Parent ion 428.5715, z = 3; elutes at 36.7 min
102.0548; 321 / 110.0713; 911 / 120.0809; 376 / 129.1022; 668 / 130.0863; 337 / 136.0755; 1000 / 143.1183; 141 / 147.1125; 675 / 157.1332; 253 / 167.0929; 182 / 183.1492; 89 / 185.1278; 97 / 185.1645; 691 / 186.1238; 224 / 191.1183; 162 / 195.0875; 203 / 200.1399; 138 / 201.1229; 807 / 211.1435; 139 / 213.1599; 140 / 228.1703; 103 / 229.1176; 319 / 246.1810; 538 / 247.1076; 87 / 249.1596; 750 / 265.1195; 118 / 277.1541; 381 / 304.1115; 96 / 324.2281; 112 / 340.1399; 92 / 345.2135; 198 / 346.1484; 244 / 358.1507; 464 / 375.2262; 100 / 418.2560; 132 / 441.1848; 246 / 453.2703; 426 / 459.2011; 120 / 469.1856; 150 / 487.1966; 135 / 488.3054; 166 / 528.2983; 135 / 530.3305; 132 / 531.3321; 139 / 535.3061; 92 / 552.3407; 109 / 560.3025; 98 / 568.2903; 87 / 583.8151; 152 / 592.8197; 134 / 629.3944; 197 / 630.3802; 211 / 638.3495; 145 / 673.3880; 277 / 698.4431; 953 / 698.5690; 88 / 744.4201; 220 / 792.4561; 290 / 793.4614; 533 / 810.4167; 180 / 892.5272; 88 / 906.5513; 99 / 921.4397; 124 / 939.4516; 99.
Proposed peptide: VEYGHPIIEVK, probability 99%
Mods: none | Elemental formula: C60H94N14O17 | Monoisotopic mass: 1282.6921 Da | Mass error: +0.4 ppm | Bonds covered: 9 of 10 | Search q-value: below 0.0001
Peak assignments:
| m/z | ion |
|---|---|
| 147.1125 | y1 |
| 246.1810 | y2 |
| 375.2262 | y3 |
| 488.3054 | y4 |
| 698.4431 | y6 |
| 418.2560 | y7 2+ |
| 892.5272 | y8 |
| 528.2983 | y9 2+ |
| 592.8197 | y10 2+ |
| 229.1176 | b2 |
| 129.1022 | y1-H2O |
| 130.0863 | y1-NH3 |
| 228.1703 | y2-H2O |
| 583.8151 | y10-H2O 2+ |
| 560.3025 | b10-H2O 2+ |
| 201.1229 | a2 |
| 324.2281 | internal-PII |
| 358.1507 | internal-YGH |
| 453.2703 | internal-PIIE |
| 487.1966 | internal-EYGH |
| 552.3407 | internal-PIIEV |
| 102.0548 | imm. E |
| 110.0713 | imm. H |
| 136.0755 | imm. Y |
Probably co-isolated: VIYIYVGKPTK (3+, m/z 427.59): b2 213.1599, y3 345.2135, y5 530.3305, y6 629.3944, y7 792.4561

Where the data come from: The analysed material came from Maribacter sp. MAR_2009_72. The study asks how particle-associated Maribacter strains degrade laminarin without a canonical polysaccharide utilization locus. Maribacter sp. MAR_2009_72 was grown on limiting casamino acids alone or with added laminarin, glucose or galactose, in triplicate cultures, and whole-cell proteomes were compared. Sample details: strain: MAR_2009_72 (DSM 29384); material: cells; medium: HaHa_100V with 0.3 g/L casamino acids; treatment: galactose; dose: 2 g/L; time: harvest at OD600 0.25. Proteins were cut into peptides with trypsin. The peptide ions were fragmented by HCD; the mass spectrometer was Q Exactive HF.